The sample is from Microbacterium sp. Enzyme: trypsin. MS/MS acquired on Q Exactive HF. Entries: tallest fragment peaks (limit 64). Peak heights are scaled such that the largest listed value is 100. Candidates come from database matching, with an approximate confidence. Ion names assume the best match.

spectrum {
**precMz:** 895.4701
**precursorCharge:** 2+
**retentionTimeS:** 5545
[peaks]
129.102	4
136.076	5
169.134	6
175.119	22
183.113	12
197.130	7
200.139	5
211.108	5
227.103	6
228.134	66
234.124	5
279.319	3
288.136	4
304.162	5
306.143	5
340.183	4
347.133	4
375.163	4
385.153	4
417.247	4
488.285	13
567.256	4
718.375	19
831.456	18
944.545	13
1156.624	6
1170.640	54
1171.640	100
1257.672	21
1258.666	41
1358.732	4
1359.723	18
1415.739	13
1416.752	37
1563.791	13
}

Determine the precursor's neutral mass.
The calculation (m/z − 1.00728) × 2 returns 1788.926 Da.

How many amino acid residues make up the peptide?
Residues: 16.

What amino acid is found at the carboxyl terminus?
Arginine (R).

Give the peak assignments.
y(1) 175.119, a(2) 200.139, b(2)-17 211.108, internal-PE 227.103, b(2) 228.134, internal-FGT-18 288.136, y(2) 304.162, internal-FGT 306.143, y(3) 417.247, y(4) 488.285, y(6) 718.375, y(7) 831.456, y(8) 944.545, y(10) 1170.640, y(11) 1257.672, y(12) 1358.732, y(13) 1415.739

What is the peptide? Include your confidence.
1) LNFGTSPEILTEAIER [almost certain, 99%]